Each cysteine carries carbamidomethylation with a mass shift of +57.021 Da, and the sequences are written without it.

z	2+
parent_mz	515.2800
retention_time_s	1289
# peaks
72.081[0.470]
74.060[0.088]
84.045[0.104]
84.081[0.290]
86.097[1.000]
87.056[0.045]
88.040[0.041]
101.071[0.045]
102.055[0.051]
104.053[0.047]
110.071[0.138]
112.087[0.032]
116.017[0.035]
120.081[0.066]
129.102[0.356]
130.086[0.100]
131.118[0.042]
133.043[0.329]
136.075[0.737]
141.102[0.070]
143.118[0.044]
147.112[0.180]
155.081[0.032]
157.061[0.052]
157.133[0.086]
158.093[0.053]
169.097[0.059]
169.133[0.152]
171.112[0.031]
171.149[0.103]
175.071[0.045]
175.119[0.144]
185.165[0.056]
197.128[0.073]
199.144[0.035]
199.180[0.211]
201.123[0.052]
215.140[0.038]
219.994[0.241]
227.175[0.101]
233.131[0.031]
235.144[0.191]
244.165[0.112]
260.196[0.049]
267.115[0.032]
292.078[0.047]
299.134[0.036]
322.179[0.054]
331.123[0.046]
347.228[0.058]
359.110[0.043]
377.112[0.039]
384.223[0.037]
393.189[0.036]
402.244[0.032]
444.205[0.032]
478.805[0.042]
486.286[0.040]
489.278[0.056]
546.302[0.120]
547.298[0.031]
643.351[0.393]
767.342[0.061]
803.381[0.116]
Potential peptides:
1. ILCPGSGLGR, secure
Modified residues: only the fixed ones
Elemental formula: C43H76N14O13S
Error: +1.7 ppm
Cleavages seen: 6 of 9
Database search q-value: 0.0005
Protein's organism: Plasmodium falciparum
Observed mass: 1028.545 Da
Order not fixed by the main ion series: G7-G9
Ion assignments:
| m/z | ion |
|---|---|
| 175.12 | y_1 |
| 402.24 | y_4 |
| 489.28 | y_5 |
| 546.30 | y_6 |
| 643.35 | y_7 |
| 322.18 | y_7 2+ |
| 803.38 | y_8 |
| 227.18 | b_2 |
| 158.09 | y_1-NH3 |
| 393.19 | y_8-H2O 2+ |
| 199.18 | a_2 |
| 299.13 | int(PGSG) |
| 86.10 | imm L/I |
| 112.09 | imm R-NH3 |
| 133.04 | imm C(cam) |

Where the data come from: Material from Plasmodium falciparum 3D7 was analysed. Enzyme: trypsin. Spectra were recorded on Q Exactive HF using HCD fragmentation.